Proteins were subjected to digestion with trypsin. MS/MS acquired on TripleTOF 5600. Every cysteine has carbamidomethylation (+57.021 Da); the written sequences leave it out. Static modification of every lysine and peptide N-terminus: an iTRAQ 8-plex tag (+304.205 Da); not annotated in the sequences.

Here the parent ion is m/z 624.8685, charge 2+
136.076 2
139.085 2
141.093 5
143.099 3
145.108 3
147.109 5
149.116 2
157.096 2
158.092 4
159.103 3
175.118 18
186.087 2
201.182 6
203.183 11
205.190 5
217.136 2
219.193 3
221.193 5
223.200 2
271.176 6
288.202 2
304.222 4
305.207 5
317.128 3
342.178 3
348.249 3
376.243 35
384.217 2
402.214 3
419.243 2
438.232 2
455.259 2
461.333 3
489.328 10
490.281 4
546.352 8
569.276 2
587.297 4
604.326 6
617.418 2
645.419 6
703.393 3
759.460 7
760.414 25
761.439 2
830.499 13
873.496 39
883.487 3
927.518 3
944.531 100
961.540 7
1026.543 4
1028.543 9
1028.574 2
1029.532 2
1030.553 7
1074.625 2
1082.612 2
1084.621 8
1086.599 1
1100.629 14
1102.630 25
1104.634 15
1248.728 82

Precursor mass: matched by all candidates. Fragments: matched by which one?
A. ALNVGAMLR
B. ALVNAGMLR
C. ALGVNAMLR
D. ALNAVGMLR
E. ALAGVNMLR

Answer: C
The counts of b and y ions that match are 12 for A, 10 for B, 16 for C, 10 for D and 10 for E.

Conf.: confident, 99%
Peak annotations:
944.53 b7-NH3
1248.73 p
873.50 y8
376.24 b1
760.41 y7
175.12 y1
830.50 b6
489.33 b2
546.35 b3
759.46 b5
961.54 b7
604.33 y5
271.18 y2-NH3
645.42 b4
587.30 y5-NH3
490.28 y4
158.09 y1-NH3
703.39 y6
342.18 internal GVNA
402.21 y3-NH3
348.25 a1
461.33 a2
317.13 internal NAM
419.24 y3
288.20 y2
157.10 internal GV
186.09 internal NA
1074.63 b8